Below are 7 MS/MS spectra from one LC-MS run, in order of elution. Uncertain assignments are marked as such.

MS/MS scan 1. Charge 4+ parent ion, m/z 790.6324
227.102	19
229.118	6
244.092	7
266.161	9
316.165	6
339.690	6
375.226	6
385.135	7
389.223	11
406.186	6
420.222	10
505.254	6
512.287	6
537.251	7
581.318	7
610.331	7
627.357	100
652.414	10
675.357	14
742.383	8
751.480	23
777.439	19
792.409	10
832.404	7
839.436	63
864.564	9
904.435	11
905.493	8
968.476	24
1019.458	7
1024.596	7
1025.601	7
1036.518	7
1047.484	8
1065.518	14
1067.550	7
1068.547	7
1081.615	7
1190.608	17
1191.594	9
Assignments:
627.357 → y5
742.383 → y6
839.436 → y7
420.222 → y7++
968.476 → y8
1067.550 → y9
266.161 → b2
581.318 → b5
339.690 → b6++
777.439 → b7
389.223 → b7++
610.331 → y5-NH3
227.102 → internal-EP
229.118 → internal-EV
244.092 → internal-EN
316.165 → internal-PFA
512.287 → internal-PFAPV
1068.547 → y9 isotope
First choice: HKPFAPVPC(+57.02)GNLTENWNEVEPDPNQLR at M+1
ID confidence: very low, 35%
Runners-up: HKPFAPVPC(+57.02)GNLTEN(+0.98)WNEVEPDPNQLR (very low, 25%); HKPFAPVPC(+57.02)GN(+0.98)LTENWNEVEPDPNQLR (very low, 25%); HKPFAPVPC(+57.02)GNLTENWN(+0.98)EVEPDPNQLR (very low, 5%); other (very low, 10%)
Protein match: Homogentisate 1,2-dioxygenase (hgd, A0A8C4HIJ2) | Position in protein: 82-108

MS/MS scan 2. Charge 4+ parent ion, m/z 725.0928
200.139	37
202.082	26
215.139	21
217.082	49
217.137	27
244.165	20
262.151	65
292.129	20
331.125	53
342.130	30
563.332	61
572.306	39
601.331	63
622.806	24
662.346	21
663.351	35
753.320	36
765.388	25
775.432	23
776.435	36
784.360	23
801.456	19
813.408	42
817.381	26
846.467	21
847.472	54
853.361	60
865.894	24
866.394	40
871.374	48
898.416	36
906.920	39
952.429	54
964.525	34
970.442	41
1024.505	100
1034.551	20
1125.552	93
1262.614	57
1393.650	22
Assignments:
563.332 → y4
765.388 → y6
1024.505 → y9
1125.552 → y10
1262.614 → y11
1393.650 → y12
906.920 → y16++
202.082 → b2
871.374 → b8
970.442 → b9
817.381 → b15++
622.806 → y11-H2O++
898.416 → y16-NH3++
853.361 → b8-H2O
952.429 → b9-H2O
331.125 → internal-SDQ
First choice: NSVC(+57.02)HTATVIANSFMHTGTTSDQFLR at M+2
ID confidence: high, 90%
Protein match: 26S proteasome non-ATPase regulatory subunit 1 (psmd1, A0A8C4GRV3) | Position in protein: 360-385

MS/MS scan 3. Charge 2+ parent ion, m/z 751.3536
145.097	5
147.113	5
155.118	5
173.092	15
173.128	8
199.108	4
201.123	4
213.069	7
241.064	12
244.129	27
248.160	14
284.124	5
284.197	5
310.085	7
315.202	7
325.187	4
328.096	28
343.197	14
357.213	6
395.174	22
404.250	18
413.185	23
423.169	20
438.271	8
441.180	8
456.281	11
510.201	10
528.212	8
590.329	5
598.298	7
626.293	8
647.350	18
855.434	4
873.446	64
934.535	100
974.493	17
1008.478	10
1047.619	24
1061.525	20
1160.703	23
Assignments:
147.113 → y1
248.160 → y2
404.250 → y4
590.329 → y5
647.350 → y6
873.446 → y8
974.493 → y9
1061.525 → y10
241.064 → b2
328.096 → b3
441.180 → b4
528.212 → b5
855.434 → y8-H2O
310.085 → b3-H2O
423.169 → b4-H2O
510.201 → b5-H2O
213.069 → a2
413.185 → a4
173.128 → internal-SL-CO
199.108 → internal-TP
201.123 → internal-SL
284.124 → internal-PEG
626.293 → internal-PEGWGV
First choice: C(+39.99)PSLSTPEGWGVTK
ID confidence: moderate, 75%
Runners-up: other (very low, 25%)

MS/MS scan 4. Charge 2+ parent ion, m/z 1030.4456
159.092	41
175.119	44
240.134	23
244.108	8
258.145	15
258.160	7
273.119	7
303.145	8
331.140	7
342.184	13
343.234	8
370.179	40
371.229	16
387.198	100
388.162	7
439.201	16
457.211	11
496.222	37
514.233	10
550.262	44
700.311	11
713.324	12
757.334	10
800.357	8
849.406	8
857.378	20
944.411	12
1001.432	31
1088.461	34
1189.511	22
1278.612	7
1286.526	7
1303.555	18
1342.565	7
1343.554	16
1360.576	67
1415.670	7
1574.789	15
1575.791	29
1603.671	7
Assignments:
175.119 → y1
387.198 → y3
550.262 → y4
713.324 → y5
800.357 → y6
857.378 → y7
944.411 → y8
1001.432 → y9
1088.461 → y10
1189.511 → y11
1303.555 → y12
1360.576 → y13
1603.671 → y15
370.179 → b3
457.211 → b4
514.233 → b5
700.311 → b6
757.334 → b7
273.119 → y2-NH3
1286.526 → y12-NH3
1342.565 → y13-H2O
1343.554 → y13-NH3
439.201 → b4-H2O
496.222 → b5-H2O
342.184 → a3
240.134 → internal-ISG-H2O
244.108 → internal-GW
258.145 → internal-ISG
331.140 → internal-SGW
371.229 → internal-LISG
388.162 → internal-SGWG
159.092 → Imm-W
First choice: C(+39.99)LISGWGNTSGSGSYYPDR
ID confidence: moderate, 70%
Runners-up: other (very low, 30%)

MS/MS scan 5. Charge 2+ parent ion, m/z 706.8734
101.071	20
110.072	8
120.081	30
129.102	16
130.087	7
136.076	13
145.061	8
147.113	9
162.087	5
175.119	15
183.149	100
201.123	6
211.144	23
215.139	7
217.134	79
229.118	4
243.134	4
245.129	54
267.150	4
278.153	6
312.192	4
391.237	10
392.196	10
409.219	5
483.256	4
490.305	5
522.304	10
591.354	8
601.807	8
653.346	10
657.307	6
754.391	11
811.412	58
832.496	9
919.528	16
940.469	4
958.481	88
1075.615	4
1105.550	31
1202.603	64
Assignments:
175.119 → y1
409.219 → y3
522.304 → y4
653.346 → y5
754.391 → y6
811.412 → y7
958.481 → y8
1105.550 → y9
1202.603 → y10
601.807 → y10++
211.144 → b2
392.196 → y3-NH3
940.469 → y8-H2O
183.149 → a2
217.134 → internal-PF-CO
245.129 → internal-PF
120.081 → Imm-F
136.076 → Imm-Y
First choice: PIPFFGTMLAYR
ID confidence: very high, 99%
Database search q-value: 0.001

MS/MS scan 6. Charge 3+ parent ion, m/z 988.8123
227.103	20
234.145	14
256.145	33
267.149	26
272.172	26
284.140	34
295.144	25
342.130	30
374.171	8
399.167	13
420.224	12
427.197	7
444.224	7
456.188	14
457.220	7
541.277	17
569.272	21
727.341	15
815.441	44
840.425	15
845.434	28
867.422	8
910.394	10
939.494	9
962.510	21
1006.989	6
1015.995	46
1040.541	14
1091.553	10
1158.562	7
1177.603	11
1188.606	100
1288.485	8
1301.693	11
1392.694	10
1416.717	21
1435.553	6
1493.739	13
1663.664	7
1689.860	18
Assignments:
234.145 → y2
420.224 → y3
727.341 → y6
840.425 → y7
939.494 → y8
1040.541 → y9
1177.603 → y10
1392.694 → y13
1493.739 → y14
1689.860 → y16
845.434 → y16++
1015.995 → y19++
1158.562 → y22++
295.144 → b2
1006.989 → y19-H2O++
267.149 → a2
342.130 → internal-PED
399.167 → internal-PWN(+0.98)
456.188 → internal-PWN(+0.98)G
569.272 → internal-PWN(+0.98)GI
First choice: FFAPWN(+0.98)GIPEDPVTGSAHTVLGSYWSK
ID confidence: high, 90%
Protein match: Phenazine biosynthesis like protein domain containing (LOC127351116, A0A8P4KPN2) | Position in protein: 220-246

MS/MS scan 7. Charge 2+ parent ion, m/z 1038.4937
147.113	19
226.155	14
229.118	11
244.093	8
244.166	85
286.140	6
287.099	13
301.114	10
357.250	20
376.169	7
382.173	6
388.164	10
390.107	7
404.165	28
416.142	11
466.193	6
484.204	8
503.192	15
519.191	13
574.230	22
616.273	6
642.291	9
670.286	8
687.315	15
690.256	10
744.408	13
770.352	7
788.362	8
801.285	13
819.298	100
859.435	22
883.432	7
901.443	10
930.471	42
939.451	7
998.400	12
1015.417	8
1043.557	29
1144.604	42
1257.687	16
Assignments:
147.113 → y1
244.166 → y2
357.250 → y3
744.408 → y6
859.435 → y7
930.471 → y8
1043.557 → y9
1144.604 → y10
1257.687 → y11
404.165 → b3
519.191 → b4
690.256 → b6
819.298 → b7
226.155 → y2-H2O
801.285 → b7-H2O
1015.417 → b9-H2O
376.169 → a3
229.118 → internal-LD
244.093 → internal-NE
286.140 → internal-LDG
287.099 → internal-DGN
301.114 → internal-GNE
388.164 → internal-C(+57.02)NL
390.107 → internal-DC(+57.02)N
416.142 → internal-DGNE
503.192 → internal-DC(+57.02)NL
First choice: C(+39.99)FLDGNELTLADC(+57.02)NLLPK
ID confidence: moderate, 70%
Runners-up: other (very low, 30%)

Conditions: The origin of the sample is Dicentrarchus labrax. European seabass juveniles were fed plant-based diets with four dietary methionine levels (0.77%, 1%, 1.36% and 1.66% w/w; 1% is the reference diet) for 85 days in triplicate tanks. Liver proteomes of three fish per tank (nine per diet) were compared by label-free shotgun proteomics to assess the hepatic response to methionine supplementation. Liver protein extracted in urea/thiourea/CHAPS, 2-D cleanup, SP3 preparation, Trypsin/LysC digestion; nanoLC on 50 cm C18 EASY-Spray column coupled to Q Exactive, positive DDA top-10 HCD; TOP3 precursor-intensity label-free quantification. Sample conditions: material: liver; time: 85 days of feeding. Protein digestion was performed with trypsin. Measured on Q Exactive.